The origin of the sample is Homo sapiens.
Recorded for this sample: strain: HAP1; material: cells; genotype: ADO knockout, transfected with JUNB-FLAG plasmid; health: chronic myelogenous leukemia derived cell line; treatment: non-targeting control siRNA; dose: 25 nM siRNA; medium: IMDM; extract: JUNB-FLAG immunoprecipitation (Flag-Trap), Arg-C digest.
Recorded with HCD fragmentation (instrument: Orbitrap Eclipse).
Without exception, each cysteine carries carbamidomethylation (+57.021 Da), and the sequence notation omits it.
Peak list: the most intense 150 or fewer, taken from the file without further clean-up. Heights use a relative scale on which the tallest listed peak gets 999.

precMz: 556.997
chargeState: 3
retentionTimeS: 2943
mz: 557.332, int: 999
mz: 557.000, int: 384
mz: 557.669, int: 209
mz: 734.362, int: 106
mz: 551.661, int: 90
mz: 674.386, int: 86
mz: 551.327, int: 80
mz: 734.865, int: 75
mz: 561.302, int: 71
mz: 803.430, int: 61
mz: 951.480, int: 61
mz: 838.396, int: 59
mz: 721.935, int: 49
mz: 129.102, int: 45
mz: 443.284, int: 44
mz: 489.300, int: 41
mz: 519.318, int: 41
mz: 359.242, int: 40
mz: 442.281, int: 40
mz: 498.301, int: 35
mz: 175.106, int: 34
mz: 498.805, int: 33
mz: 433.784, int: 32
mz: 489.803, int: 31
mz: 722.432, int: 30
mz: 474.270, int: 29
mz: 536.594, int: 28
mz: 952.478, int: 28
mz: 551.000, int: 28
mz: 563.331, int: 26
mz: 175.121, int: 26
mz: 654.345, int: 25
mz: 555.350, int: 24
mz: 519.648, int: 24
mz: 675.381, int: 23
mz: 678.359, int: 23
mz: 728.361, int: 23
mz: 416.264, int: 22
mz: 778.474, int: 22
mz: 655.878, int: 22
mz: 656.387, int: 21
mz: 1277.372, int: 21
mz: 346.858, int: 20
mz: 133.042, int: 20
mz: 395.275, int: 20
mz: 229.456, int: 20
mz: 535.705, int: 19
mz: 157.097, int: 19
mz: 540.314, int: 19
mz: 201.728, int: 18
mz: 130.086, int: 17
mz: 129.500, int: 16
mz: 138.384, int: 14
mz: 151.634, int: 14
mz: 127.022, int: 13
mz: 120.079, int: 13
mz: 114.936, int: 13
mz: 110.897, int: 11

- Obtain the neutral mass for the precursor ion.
  Mass (neutral) 1667.969 Da, computed as (m/z − 1.00728) × 3.

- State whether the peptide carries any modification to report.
  Yes, the peptide is modified: acetylation on the N-terminus.

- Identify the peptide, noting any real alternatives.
  [Acetyl]-ALKRINKELSDLAR, 95%

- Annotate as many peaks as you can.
  m/z 557.00: prec+++
m/z 551.66: prec-NH3+++ isotope
m/z 674.39: y6
m/z 551.33: prec-NH3+++
m/z 561.30: y5
m/z 803.43: y7
m/z 721.94: y12++
m/z 489.30: b8-H2O++
m/z 519.32: y13+++
m/z 359.24: y3
m/z 433.78: b7++
m/z 489.80: b8-H2O++ isotope
m/z 722.43: y12++ isotope
m/z 474.27: y4
m/z 551.00: prec-H2O+++
m/z 175.12: y1
m/z 519.65: y13+++ isotope
m/z 778.47: y13++
m/z 655.88: b11++